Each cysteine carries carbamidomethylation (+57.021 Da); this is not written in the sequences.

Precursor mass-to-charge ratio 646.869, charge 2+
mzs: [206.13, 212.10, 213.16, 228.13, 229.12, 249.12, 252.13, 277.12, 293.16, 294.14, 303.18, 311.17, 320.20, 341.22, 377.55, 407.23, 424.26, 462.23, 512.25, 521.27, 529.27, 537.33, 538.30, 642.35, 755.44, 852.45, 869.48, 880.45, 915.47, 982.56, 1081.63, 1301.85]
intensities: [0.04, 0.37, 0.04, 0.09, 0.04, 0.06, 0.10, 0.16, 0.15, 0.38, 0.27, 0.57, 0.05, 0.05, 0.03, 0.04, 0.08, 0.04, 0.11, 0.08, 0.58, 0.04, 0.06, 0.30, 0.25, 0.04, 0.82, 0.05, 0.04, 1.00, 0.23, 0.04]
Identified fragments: [(212.10, "b2"), (213.16, "internal VI"), (228.13, "internal IN"), (293.16, "b3-H2O"), (294.14, "b3-NH3"), (303.18, "y2"), (311.17, "b3"), (341.22, "internal INL"), (407.23, "b4-NH3"), (424.26, "b4"), (512.25, "y4-NH3"), (521.27, "b5-NH3"), (529.27, "y4"), (538.30, "b5"), (642.35, "y5"), (755.44, "y6"), (852.45, "y7-NH3"), (869.48, "y7"), (982.56, "y8"), (1081.63, "y9")]
Sequence: NPVINLLPEQR (99%)
Modifications: none; Molecular formula: C57H97N17O17; Backbone bonds with an ion: 7 of 10; Residues the ladder does not order: N1-P2, P8-E9, Q10-R11

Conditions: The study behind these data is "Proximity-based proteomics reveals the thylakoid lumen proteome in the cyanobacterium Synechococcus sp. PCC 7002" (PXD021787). Species listed for the study: Synechococcus sp. and Picosynechococcus sp. PCC 7002. Recorded for this sample: strain: PCC 7002; material: cells; medium: A+ medium, 37 °C, continuous light; treatment: biotin-phenol 2.5 mM 30 min then H2O2 10 mM 1 min (APEX2 labelling); extract: streptavidin enrichment of biotinylated proteins, on-bead trypsin digest. The protein sample was treated with trypsin for digestion. MS instrument: Q Exactive HF-X. Fragment peaks have been charge-reduced to 1+ wherever their charge could be determined.